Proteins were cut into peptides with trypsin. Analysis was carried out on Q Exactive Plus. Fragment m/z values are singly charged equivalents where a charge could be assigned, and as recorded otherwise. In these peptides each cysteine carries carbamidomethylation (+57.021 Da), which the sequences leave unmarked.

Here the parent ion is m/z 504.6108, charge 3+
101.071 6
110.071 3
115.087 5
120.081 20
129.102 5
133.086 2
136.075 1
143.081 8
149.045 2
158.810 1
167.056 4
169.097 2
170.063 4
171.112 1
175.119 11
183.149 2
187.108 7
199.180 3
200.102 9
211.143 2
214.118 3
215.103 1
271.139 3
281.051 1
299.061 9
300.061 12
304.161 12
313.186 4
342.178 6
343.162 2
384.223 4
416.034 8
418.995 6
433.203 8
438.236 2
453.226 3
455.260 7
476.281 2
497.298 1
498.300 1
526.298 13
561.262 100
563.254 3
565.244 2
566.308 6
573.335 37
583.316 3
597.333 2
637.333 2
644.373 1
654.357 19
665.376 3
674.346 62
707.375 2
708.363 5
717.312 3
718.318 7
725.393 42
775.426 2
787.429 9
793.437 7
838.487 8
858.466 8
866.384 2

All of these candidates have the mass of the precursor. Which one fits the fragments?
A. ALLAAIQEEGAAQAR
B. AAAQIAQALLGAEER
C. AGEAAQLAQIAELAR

Answer: B, AAAQIAQALLGAEER. Count the b and y ions that match: 1 for A, 14 for B and 1 for C.

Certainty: confident
Assigned peaks: 175.119 is y1; 304.161 is y2; 433.203 is y3; 561.262 is y5; 674.346 is y6; 787.429 is y7; 858.466 is y8; 143.081 is b2; 214.118 is b3; 342.178 is b4; 455.260 is b5; 526.298 is b6; 654.357 is b7; 725.393 is b8; 438.236 is b5-NH3; 637.333 is b7-NH3; 708.363 is b8-NH3; 115.087 is a2; 498.300 is a6; 171.112 is int. LG; 200.102 is int. AQ; 271.139 is int. AAQ; 313.186 is int. AQI; 384.223 is int. AAQI; 101.071 is immonium Q